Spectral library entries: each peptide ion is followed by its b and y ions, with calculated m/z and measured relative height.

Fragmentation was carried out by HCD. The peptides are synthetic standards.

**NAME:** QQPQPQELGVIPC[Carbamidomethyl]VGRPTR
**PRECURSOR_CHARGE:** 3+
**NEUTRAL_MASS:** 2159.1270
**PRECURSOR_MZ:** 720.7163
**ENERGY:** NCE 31
(175.119 13) <y1>
(257.124 15) <b2>
(471.751 8) <y8(2+)>
(528.293 3) <y9(2+)>
(606.338 12) <y11(2+)>
(662.880 15) <y12(2+)>
(727.401 11) <y13(2+)>
(791.430 4) <y14(2+)>
(836.390 6) <b7>
(839.956 100) <y15(2+)>
(942.494 5) <y8>
(952.512 100) <y17(2+)>
$$$$

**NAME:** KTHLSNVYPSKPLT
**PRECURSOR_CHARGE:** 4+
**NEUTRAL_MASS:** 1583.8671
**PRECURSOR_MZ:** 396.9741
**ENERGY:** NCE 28
(120.066 12) <y1>
(233.150 2) <y2>
(284.166 2) <b5(2+)>
(321.695 22) <y6(2+)>
(330.202 36) <y3>
(341.188 44) <b6(2+)>
(367.209 2) <b3>
(390.722 100) <b7(2+)>
(403.226 1) <y7(2+)>
(472.253 4) <b8(2+)>
(480.293 4) <b4>
(545.329 12) <y5>
(567.325 3) <b5>
(642.382 70) <y6>
(681.368 34) <b6>
(780.436 9) <b7>
(943.500 1) <b8>
$$$$

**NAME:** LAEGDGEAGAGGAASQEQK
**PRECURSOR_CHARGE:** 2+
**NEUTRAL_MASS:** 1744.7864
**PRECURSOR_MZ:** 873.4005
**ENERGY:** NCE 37
(147.113 12) <y1>
(185.128 70) <b2>
(275.171 27) <y2>
(404.214 21) <y3>
(532.273 11) <y4>
(602.284 12) <y13(2+)>
(619.305 58) <y5>
(690.342 52) <y6>
(761.379 22) <y7>
(818.400 23) <y8>
(875.422 100) <y9>
(946.459 29) <y10>
(1003.480 92) <y11>
(1074.517 67) <y12>
(1260.582 26) <y14>
(1375.608 11) <y15>
(1432.630 13) <y16>
$$$$

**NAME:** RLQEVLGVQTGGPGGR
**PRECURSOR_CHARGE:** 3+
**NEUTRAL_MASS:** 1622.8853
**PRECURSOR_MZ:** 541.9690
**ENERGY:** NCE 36
(175.119 8) <y1>
(193.611 10) <y4(2+)>
(222.122 1) <y5(2+)>
(232.140 2) <y2>
(264.150 1) <b4(2+)>
(270.192 1) <b2>
(289.162 5) <y3>
(301.156 1) <y7(2+)>
(313.685 3) <b5(2+)>
(386.215 17) <y4>
(398.251 5) <b3>
(398.737 3) <b7(2+)>
(443.230 18) <y10(2+)>
(443.236 18) <y5>
(500.258 50) <y6>
(527.294 33) <b4>
(601.305 56) <y7>
(626.362 39) <b5>
(729.364 28) <y8>
(739.446 16) <b6>
(796.468 100) <b7>
(828.432 1) <y9>
(885.454 8) <y10>
(895.536 26) <b8>
(998.538 2) <y11>
(1023.595 6) <b9>
$$$$

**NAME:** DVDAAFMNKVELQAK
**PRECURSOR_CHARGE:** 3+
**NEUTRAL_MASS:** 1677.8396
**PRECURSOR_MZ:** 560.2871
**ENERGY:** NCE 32
(147.113 40) <y1>
(215.103 58) <b2>
(218.150 39) <y2>
(330.130 23) <b3>
(346.208 13) <y3>
(401.167 4) <b4>
(459.293 16) <y4>
(465.274 8) <y8(2+)>
(472.204 3) <b5>
(530.795 14) <y9(2+)>
(588.335 22) <y5>
(604.329 33) <y10(2+)>
(639.847 26) <y11(2+)>
(675.366 35) <y12(2+)>
(687.404 26) <y6>
(732.879 100) <y13(2+)>
(815.499 10) <y7>
(929.541 23) <y8>
(1060.582 16) <y9>
(1207.650 7) <y10>
$$$$

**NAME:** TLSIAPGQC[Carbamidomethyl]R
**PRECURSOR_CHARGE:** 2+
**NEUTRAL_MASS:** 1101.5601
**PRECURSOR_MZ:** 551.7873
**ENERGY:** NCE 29
(175.119 2) <y1>
(215.139 25) <b2>
(302.171 14) <b3>
(309.145 13) <y5(2+)>
(335.150 1) <y2>
(344.663 9) <y6(2+)>
(415.255 2) <b4>
(463.208 1) <y3>
(486.292 3) <b5>
(520.230 4) <y4>
(617.282 100) <y5>
(688.320 50) <y6>
(768.425 1) <b8>
(801.404 15) <y7>
(888.436 70) <y8>
$$$$

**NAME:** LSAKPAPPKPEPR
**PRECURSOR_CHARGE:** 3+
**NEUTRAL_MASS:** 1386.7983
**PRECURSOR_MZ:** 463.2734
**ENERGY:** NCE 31
(175.119 6) <y1>
(201.123 7) <b2>
(249.158 1) <b5(2+)>
(249.637 21) <y4(2+)>
(272.172 67) <y2>
(284.676 2) <b6(2+)>
(313.685 1) <y5(2+)>
(333.203 23) <b7(2+)>
(362.211 3) <y6(2+)>
(381.729 2) <b8(2+)>
(400.255 2) <b4>
(401.214 3) <y3>
(410.737 59) <y7(2+)>
(445.777 1) <b9(2+)>
(446.256 3) <y8(2+)>
(494.303 1) <b10(2+)>
(494.782 29) <y9(2+)>
(497.308 4) <b5>
(498.267 100) <y4>
(558.824 12) <b11(2+)>
(558.830 12) <y10(2+)>
(568.345 33) <b6>
(594.348 8) <y11(2+)>
(626.362 9) <y5>
(637.864 21) <y12(2+)>
(665.398 8) <b7>
(723.415 24) <y6>
(762.451 1) <b8>
(820.468 14) <y7>
(890.546 3) <b9>
(988.557 14) <y9>
$$$$